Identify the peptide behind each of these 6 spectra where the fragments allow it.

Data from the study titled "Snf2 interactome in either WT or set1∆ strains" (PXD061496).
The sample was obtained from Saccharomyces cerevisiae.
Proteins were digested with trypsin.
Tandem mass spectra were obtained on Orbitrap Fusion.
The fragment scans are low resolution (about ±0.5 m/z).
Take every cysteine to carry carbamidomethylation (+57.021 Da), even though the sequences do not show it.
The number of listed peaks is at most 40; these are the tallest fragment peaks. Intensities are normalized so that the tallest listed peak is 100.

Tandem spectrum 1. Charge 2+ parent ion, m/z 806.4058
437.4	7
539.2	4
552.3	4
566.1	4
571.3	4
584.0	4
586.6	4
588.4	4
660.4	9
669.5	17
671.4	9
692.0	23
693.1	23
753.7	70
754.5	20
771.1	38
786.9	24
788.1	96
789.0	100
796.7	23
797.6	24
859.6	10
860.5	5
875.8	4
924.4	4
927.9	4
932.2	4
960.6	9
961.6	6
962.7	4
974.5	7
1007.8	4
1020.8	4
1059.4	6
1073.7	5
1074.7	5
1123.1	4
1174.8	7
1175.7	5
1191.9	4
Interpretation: CLYTLTGHLDYVR via the M+1 peak, strong
Formula: C72H111N19O21S
Bonds covered: 4 of 12
Protein: Coatomer subunit alpha (COP1, P53622)
Observed mass: 1610.797 Da (M+1 peak)
Residues whose order the peaks leave open: C1-T4, G7-L9, D10-R13
Fragment ions: 552.3 is y4+, 660.4 is y11-H2O++ or b11-H2O++, 669.5 is y11++ or b11++, 859.6 is y7+, 860.5 is y7+ iso1, 960.6 is y8+, 961.6 is y8+ iso1, 1073.7 is y9+

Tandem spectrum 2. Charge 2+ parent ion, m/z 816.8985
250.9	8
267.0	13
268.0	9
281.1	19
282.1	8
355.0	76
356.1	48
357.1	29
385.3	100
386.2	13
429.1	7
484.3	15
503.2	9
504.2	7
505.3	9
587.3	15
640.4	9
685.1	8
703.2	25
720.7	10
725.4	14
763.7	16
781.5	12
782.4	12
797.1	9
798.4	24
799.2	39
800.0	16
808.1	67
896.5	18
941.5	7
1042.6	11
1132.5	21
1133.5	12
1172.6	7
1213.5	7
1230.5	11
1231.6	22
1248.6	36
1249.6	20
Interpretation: QAM[+15.9949]N[+0.9840]ETSEQLVPIR, moderate
Observed mass: 1631.782 Da
Fragment ions: 385.3 is y3+, 386.2 is y3+ iso1, 484.3 is y4+, 725.4 is y6+, 808.1 is precursor-H2O++, 941.5 is y8+, 1042.6 is y9+, 1132.5 is b10-NH3+, 1133.5 is b10-NH3+ iso1, 1230.5 is b11-H2O+, 1231.6 is b11-NH3+, 1248.6 is b11+, 1249.6 is b11+ iso1

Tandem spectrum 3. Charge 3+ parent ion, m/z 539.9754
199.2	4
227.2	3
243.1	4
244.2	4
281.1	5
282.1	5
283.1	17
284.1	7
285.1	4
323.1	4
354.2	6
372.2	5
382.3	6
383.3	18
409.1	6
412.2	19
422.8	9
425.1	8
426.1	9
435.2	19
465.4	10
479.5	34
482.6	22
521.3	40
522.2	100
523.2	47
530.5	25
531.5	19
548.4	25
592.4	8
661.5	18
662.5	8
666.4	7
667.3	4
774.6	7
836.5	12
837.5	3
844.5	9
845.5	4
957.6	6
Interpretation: PFRQDSILIIYPR, strong
Formula: C76H120N20O19
Precursor mass error: +0.3 ppm
Bonds covered: 4 of 12
Protein: Actin-like protein ARP9 (ARP9, Q05123)
Observed mass: 1616.904 Da
Residues whose order the peaks leave open: P1-I7, Y11-R13
Fragment ions: 227.2 is b2-H2O+, 383.3 is b3-H2O+, 422.8 is b7++, 435.2 is y3+, 479.5 is b8++, 548.4 is y4+, 592.4 is b10++, 661.5 is y5+, 662.5 is y5+ iso1, 774.6 is y6+, 844.5 is b7+, 845.5 is b7+ iso1, 957.6 is b8+

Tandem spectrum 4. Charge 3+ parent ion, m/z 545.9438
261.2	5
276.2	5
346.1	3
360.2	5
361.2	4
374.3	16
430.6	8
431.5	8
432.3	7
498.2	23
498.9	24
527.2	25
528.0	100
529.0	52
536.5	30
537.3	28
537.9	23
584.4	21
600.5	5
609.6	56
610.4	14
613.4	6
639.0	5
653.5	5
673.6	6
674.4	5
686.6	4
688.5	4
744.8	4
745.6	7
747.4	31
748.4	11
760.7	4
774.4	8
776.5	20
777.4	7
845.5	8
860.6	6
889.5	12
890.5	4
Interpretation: [+27.9949]-DFKPPYIYSHVNK, strong
Formula: C78H110N18O21
Precursor mass error: +0.2 ppm
Bonds covered: 9 of 12
Protein: SWI/SNF global transcription activator complex subunit SWP82 (SWP82, P43554)
Observed mass: 1634.810 Da
Residues whose order the peaks leave open: D1-F2, S9-H10
Fragment ions: 261.2 is y2+, 360.2 is y3+, 374.3 is y6++ or y9+++, 498.2 is b4-H2O+, 527.2 is b8++, 584.4 is y5+, 609.6 is y10++, 613.4 is b5+, 639.0 is b10++, 673.6 is y11++, 688.5 is b11++, 745.6 is b12++, 747.4 is y6+, 748.4 is y6+ iso1, 776.5 is b6+, 777.4 is b6+ iso1, 860.6 is y7+, 889.5 is b7+, 890.5 is b7+ iso1

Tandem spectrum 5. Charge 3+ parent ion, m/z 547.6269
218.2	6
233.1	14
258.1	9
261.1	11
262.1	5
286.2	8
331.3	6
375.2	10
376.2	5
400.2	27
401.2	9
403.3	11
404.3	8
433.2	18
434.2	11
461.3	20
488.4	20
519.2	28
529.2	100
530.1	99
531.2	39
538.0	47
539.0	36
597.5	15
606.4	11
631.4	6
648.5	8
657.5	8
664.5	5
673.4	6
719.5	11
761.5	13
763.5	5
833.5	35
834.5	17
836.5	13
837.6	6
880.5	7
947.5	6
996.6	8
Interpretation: no confident match
Observed mass: 1639.859 Da

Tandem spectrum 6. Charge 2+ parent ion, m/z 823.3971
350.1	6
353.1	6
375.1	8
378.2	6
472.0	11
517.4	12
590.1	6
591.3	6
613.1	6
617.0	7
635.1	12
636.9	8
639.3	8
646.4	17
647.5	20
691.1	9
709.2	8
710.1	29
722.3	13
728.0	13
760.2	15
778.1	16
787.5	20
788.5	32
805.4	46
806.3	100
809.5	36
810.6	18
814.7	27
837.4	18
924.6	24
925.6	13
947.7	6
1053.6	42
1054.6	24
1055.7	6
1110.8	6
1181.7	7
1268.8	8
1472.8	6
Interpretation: [+27.9949]-WYSKEDYETLKR, strong
Formula: C75H108N18O24
Precursor mass error: +0.8 ppm
Bonds covered: 7 of 11
Protein: Actin-related protein 7 (ARP7, Q12406)
Observed mass: 1644.780 Da
Residues whose order the peaks leave open: W1-Y2, T9-R12
Fragment ions: 350.1 is a2+, 378.2 is b2+, 517.4 is y4+, 635.1 is y10++, 646.4 is y5+, 722.3 is b5+, 809.5 is y6+, 810.6 is y6+ iso1, 814.7 is precursor-H2O++, 837.4 is b6+, 924.6 is y7+, 925.6 is y7+ iso1, 1053.6 is y8+, 1054.6 is y8+ iso1, 1181.7 is y9+, 1268.8 is y10+